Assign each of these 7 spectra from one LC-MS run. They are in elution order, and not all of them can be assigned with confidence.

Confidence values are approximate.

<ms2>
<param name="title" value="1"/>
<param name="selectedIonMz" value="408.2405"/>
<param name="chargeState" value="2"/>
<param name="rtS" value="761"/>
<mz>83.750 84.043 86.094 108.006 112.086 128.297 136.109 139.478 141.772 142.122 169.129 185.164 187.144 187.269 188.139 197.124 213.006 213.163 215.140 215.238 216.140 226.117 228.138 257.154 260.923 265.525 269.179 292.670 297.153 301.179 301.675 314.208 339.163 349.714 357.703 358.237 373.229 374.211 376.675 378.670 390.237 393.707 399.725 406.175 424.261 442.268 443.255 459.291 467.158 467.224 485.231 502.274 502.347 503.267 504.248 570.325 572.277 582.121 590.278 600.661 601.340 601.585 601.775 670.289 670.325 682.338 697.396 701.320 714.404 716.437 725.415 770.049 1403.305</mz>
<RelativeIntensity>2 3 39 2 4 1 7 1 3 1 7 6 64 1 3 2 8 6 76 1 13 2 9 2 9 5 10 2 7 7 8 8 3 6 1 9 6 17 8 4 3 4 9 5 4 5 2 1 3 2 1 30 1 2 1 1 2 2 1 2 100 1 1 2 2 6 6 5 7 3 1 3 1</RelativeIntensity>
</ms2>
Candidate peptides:
1. TLVQQAR, 0.80
Explained peaks: [(86.094, "L/I immonium"), (112.086, "R-NH3 immonium"), (187.144, "a2"), (215.140, "b2"), (301.179, "y5++"), (314.208, "b3"), (374.211, "y3"), (399.725, "p-NH3++"), (424.261, "b4-H2O"), (442.268, "b4"), (502.274, "y4"), (570.325, "b5"), (601.340, "y5"), (697.396, "y6-NH3")]

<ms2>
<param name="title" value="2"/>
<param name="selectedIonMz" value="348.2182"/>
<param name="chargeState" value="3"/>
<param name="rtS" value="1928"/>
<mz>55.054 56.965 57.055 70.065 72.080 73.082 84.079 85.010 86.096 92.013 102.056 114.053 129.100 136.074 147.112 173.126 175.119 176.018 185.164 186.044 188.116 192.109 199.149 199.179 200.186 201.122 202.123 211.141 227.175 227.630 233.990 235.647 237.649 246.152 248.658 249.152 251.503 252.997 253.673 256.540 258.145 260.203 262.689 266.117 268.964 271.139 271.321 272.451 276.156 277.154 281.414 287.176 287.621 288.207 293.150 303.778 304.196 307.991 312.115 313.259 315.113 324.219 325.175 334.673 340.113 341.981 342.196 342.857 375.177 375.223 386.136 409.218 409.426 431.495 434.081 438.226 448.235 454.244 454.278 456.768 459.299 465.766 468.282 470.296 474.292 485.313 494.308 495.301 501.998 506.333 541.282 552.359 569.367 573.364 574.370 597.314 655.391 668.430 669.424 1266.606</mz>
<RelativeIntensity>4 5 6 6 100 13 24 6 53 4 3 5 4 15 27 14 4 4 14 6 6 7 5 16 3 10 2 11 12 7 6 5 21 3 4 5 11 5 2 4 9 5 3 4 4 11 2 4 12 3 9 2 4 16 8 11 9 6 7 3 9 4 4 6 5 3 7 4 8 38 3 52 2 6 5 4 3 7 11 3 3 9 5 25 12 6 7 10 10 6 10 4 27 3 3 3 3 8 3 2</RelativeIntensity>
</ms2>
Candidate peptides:
1. KVLEVVVEK, 0.90
Explained peaks: [(72.080, "V immonium"), (73.082, "V immonium 13C"), (86.096, "L/I immonium"), (102.056, "E immonium"), (147.112, "y1"), (188.116, "y3++"), (211.141, "b2-NH3"), (237.649, "y4++"), (258.145, "y2-H2O"), (276.156, "y2"), (313.259, "a3"), (375.223, "y3"), (470.296, "b4"), (474.292, "y4"), (569.367, "b5"), (573.364, "y5"), (668.430, "b6")]

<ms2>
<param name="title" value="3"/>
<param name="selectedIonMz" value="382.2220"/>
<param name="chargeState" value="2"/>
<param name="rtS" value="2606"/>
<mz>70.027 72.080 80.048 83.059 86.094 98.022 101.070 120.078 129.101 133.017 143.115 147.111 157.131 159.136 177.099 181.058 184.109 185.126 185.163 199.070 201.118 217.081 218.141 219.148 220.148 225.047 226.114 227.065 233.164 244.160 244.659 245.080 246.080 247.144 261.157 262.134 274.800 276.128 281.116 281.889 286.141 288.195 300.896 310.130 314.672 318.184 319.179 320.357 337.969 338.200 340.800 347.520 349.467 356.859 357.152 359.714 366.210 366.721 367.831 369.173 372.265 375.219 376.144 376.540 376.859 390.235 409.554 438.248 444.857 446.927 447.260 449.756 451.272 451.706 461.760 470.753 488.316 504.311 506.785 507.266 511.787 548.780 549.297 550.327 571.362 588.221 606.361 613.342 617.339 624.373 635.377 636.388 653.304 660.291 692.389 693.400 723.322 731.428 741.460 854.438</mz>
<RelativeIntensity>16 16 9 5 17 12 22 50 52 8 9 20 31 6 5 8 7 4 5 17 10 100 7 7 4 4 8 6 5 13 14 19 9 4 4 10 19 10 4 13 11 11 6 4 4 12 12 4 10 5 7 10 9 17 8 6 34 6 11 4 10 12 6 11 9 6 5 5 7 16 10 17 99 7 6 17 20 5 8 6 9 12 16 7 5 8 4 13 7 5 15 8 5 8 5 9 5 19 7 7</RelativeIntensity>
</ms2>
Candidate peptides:
1. AGFLLDK, 0.90
Explained peaks: [(86.094, "L/I immonium"), (101.070, "a2"), (120.078, "F immonium"), (129.101, "y1-H2O"), (147.111, "y1"), (244.659, "y4++"), (375.219, "y3"), (488.316, "y4"), (617.339, "b6"), (635.377, "y5"), (692.389, "y6")]

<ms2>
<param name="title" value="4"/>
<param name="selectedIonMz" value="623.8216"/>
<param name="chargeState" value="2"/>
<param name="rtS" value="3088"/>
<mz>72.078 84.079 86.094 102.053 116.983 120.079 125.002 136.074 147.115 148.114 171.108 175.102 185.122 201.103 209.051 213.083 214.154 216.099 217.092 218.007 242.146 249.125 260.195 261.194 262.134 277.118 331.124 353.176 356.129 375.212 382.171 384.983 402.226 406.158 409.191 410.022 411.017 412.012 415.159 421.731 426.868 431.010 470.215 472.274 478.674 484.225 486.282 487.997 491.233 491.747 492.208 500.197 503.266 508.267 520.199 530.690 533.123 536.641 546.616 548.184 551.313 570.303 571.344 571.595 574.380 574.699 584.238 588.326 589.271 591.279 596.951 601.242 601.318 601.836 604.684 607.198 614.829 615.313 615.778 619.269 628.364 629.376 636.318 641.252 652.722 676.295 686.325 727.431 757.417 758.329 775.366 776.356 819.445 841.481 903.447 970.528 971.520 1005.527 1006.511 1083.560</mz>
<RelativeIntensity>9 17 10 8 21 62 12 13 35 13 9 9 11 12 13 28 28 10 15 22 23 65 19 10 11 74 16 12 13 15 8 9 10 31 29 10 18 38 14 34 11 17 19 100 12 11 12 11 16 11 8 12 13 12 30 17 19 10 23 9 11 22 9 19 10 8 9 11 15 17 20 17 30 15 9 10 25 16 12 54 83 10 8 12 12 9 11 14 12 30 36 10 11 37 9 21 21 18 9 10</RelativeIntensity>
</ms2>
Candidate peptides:
1. FEENVGVPDLK, 0.99
Explained peaks: [(72.078, "V immonium"), (86.094, "L/I immonium"), (102.053, "E immonium"), (120.079, "F immonium"), (147.115, "y1"), (249.125, "a2"), (260.195, "y2"), (277.118, "b2"), (406.158, "b3"), (472.274, "y4"), (492.208, "a4"), (520.199, "b4"), (571.344, "y5"), (591.279, "a5"), (615.313, "p-NH3++"), (619.269, "b5"), (628.364, "y6"), (676.295, "b6"), (727.431, "y7"), (758.329, "b7-NH3"), (775.366, "b7"), (841.481, "y8"), (970.528, "y9")]

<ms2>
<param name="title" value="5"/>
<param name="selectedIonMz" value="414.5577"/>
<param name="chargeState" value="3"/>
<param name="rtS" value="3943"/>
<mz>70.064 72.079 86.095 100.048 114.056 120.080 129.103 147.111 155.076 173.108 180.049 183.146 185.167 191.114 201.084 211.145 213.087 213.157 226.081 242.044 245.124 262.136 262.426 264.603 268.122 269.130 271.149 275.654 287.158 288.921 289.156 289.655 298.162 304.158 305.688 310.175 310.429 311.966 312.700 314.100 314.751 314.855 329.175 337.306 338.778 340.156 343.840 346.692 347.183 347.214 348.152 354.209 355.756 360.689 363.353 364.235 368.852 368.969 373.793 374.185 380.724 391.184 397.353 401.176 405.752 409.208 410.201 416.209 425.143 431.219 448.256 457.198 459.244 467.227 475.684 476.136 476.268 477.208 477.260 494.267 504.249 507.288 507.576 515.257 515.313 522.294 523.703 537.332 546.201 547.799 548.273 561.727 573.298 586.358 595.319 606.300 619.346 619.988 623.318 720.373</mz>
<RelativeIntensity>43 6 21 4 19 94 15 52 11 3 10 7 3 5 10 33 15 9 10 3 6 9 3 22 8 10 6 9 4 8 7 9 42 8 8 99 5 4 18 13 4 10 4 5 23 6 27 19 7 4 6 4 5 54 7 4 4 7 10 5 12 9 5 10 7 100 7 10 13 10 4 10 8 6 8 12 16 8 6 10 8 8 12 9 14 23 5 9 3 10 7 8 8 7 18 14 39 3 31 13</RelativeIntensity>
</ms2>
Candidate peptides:
1. FKAEFPIFDK, 0.99
Explained peaks: [(70.064, "P immonium"), (86.095, "L/I immonium"), (120.080, "F immonium"), (129.103, "y1-H2O"), (147.111, "y1"), (211.145, "internal-PI"), (262.136, "y2"), (310.175, "y5++"), (347.214, "b3"), (348.152, "internal-AEF"), (360.689, "b6++"), (409.208, "y3"), (522.294, "y4"), (547.799, "y9++"), (548.273, "b9++"), (595.319, "a5"), (606.300, "b5-NH3"), (619.346, "y5"), (623.318, "b5"), (720.373, "b6")]

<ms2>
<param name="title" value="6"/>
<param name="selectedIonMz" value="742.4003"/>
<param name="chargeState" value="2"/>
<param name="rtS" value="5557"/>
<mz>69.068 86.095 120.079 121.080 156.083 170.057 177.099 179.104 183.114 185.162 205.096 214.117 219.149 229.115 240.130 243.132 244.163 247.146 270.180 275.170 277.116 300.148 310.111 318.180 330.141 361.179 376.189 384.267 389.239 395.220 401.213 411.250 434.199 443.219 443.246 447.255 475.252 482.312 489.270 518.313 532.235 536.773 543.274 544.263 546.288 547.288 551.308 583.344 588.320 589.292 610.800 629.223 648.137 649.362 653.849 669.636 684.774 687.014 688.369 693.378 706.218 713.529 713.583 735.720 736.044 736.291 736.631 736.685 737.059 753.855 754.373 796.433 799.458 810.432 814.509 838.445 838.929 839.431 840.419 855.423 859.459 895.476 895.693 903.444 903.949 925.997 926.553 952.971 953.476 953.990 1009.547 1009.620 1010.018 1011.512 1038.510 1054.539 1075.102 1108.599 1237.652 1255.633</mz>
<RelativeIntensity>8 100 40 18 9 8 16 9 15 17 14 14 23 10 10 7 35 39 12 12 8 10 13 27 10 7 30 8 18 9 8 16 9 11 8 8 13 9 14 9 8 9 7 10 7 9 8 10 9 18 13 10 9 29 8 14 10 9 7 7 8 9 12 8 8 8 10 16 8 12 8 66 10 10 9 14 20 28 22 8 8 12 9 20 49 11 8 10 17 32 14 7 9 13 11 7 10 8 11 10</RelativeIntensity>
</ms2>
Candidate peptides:
1. VFEVNVFGGFLGAK, 0.99
Explained peaks: [(86.095, "L/I immonium"), (120.079, "F immonium"), (219.149, "a2"), (247.146, "b2"), (275.170, "y3"), (318.180, "internal-GFL"), (376.189, "b3"), (475.252, "b4"), (546.288, "y11-NH3++"), (589.292, "b5"), (649.362, "y7"), (688.369, "b6"), (796.433, "y8"), (1009.547, "y10"), (1108.599, "y11"), (1237.652, "y12")]

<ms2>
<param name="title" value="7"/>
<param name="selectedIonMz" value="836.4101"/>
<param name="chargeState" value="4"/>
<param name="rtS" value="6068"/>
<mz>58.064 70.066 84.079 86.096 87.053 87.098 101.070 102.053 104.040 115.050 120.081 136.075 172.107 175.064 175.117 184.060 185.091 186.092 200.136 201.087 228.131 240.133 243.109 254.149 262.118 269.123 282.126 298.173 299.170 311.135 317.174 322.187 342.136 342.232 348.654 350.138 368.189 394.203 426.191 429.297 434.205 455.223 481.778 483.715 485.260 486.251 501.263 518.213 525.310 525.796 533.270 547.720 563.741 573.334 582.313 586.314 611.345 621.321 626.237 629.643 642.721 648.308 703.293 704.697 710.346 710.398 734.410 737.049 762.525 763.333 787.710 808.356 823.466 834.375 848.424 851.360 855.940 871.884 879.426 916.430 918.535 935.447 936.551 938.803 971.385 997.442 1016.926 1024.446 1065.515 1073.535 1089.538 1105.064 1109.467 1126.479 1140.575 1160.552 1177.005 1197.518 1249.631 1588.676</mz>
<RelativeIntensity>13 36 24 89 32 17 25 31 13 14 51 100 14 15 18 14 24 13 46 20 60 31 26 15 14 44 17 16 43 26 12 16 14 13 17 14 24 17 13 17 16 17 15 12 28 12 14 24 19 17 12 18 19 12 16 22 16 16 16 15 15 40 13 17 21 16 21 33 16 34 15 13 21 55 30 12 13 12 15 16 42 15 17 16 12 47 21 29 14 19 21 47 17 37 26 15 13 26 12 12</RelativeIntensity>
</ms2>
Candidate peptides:
1. GGPGVASILAIGTSNPSNYFNQAEYADYYFR, 0.90
Explained peaks: [(70.066, "P immonium"), (86.096, "L/I immonium"), (87.053, "N immonium"), (87.098, "L/I immonium 13C"), (101.070, "Q immonium"), (102.053, "E immonium"), (115.050, "b2"), (120.081, "F immonium"), (136.075, "Y immonium"), (175.117, "y1"), (228.131, "internal-GVA"), (254.149, "internal-PGV"), (269.123, "b4"), (322.187, "y2"), (368.189, "b5"), (485.260, "y3"), (563.741, "y8++"), (648.308, "y4"), (734.410, "b9-H2O"), (763.333, "y5"), (823.466, "b10"), (834.375, "y6"), (918.535, "b11-H2O"), (936.551, "b11"), (997.442, "y7"), (1024.446, "y16++"), (1109.467, "y8-NH3"), (1126.479, "y8"), (1197.518, "y9")]

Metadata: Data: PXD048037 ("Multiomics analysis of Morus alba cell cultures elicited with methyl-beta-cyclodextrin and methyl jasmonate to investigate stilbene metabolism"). Sample from Morus alba. The sample: material: suspension culture cells; extract: total protein, phenol extraction, tryptic digest; time: 48 h. Proteins were cut into peptides with trypsin. Fragmentation by CID; spectra measured on 6550 iFunnel Q-TOF LC/MS.